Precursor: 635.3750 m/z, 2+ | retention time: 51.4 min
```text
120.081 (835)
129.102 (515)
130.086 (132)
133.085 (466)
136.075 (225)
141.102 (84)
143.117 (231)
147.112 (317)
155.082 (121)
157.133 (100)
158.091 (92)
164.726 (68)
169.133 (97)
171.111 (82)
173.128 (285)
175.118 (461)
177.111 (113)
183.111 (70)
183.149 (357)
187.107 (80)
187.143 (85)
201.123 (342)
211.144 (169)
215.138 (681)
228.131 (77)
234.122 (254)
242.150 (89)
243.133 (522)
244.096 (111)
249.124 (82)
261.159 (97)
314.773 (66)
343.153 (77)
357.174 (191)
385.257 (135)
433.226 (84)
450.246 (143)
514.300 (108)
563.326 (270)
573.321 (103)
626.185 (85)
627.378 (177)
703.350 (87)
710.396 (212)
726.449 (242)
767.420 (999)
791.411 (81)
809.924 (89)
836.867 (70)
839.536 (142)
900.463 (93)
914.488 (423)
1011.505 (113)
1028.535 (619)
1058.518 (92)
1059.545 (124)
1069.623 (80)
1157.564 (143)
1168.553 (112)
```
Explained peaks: 175.118 -> y(1), 385.257 -> y(3), 514.300 -> y(4), 627.378 -> y(5), 726.449 -> y(6), 839.536 -> y(7), 1069.623 -> y(9), 201.123 -> b(2), 158.091 -> y(1)-NH3, 183.111 -> b(2)-H2O, 173.128 -> a(2)
Leading candidate: SLTELVLEPLR
ID confidence: 0.99
Elemental formula: C57H100N14O18
Calculated monoisotopic mass: 1268.7340 Da
Precursor error: +1.1 ppm
Explained intensity: 17%
Bonds covered: 7 of 10
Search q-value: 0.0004
Organism: Arabidopsis thaliana

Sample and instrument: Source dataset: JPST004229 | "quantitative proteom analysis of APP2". Taxonomy: Arabidopsis thaliana. Proteolysis was carried out with trypsin. The spectra come from Orbitrap Exploris 480, and fragmentation was by HCD.